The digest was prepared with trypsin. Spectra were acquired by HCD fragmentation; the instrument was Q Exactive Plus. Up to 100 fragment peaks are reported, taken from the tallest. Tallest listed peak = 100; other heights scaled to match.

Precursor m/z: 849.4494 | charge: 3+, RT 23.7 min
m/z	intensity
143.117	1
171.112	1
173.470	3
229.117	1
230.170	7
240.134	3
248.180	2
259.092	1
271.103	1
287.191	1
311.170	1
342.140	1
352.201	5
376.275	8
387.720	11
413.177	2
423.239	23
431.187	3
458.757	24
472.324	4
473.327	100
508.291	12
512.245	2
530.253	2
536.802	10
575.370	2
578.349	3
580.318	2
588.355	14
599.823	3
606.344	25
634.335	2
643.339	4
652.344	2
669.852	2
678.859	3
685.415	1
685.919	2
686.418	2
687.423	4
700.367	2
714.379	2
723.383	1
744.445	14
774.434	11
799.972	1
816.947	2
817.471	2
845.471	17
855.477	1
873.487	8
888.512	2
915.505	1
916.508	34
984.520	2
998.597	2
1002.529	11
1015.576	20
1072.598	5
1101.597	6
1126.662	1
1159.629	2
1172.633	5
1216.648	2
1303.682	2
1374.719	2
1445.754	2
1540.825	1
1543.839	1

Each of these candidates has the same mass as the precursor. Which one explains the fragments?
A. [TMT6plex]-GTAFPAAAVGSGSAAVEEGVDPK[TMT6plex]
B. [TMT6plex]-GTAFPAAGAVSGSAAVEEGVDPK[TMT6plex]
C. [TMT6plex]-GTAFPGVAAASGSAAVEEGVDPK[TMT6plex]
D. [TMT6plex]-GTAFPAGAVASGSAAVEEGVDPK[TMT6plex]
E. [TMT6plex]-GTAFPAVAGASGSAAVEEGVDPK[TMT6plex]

Answer: A

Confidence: confident, 99%
Fragment matches: 376.275 is y1, 473.327 is y2, 588.355 is y3, 687.423 is y4, 744.445 is y5, 873.487 is y6, 1002.529 is y7, 1101.597 is y8, 1172.633 is y9, 287.191 is b1, 606.344 is b4, 774.434 is b6, 845.471 is b7, 916.508 is b8, 1015.576 is b9, 1072.598 is b10, 1159.629 is b11, 1216.648 is b12, 1303.682 is b13, 1374.719 is b14, 1445.754 is b15, 855.477 is y6-H2O, 984.520 is y7-H2O, 578.349 is a4, 817.471 is a7, 888.512 is a8, 143.117 is internal AV-CO, 171.112 is internal AV, 229.117 is internal VE, 240.134 is internal PAA, 259.092 is internal EE, 311.170 is internal PAAA, 230.170 is cleaved tag